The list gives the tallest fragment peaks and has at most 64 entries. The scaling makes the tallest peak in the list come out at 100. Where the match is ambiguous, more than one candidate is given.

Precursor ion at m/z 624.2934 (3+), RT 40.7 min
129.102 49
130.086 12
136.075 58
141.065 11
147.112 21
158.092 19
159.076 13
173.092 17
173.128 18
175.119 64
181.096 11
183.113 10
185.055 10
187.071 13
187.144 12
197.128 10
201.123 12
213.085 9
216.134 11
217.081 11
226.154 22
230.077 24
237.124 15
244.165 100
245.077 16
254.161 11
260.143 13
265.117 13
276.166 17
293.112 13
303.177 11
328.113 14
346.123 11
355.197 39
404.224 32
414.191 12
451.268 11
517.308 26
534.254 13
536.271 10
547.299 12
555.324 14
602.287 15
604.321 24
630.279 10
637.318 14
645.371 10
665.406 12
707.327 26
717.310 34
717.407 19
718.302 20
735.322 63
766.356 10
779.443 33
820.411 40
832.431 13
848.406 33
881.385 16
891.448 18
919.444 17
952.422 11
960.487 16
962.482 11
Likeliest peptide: RPC[+57.0215]FSSLAADETYEPK
Chance of being right: 0.99
Modifications: carbamidomethylation on C3
Theoretical neutral mass: 1869.8567 Da
Precursor error: +0.9 ppm
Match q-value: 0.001
Source protein: Albumin (ALB, A0A6I9IHM8)
Organism: Vicugna pacos
Precursor neutral mass: 1869.858 Da
Annotated peaks: y1 (147.112); y2 (244.165); y4 (536.271); y5 (637.318); y6 (766.356); y7 (881.385); y8 (952.422); b2 (254.161); b3 (414.191); b6 (735.322); b7 (848.406); b8 (919.444); y1-H2O (129.102); y1-NH3 (130.086); y2-H2O (226.154); y3-H2O (355.197); b5-H2O (630.279); b6-H2O (717.310); b6-NH3 (718.302); a6 (707.327); a7 (820.411); a8 (891.448); int(DET-H2O) (328.113); int(DET) (346.123); immonium Y (136.075)

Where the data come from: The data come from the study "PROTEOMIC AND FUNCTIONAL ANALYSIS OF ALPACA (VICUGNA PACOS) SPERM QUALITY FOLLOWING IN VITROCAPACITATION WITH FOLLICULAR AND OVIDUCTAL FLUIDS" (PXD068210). The biological material was derived from Vicugna pacos. Experimental condition: material: follicular fluid; time: preovulatory (7-9 mm follicles). Proteins were cut into peptides with trypsin. The instrument was Q Exactive, and the fragmentation method was HCD.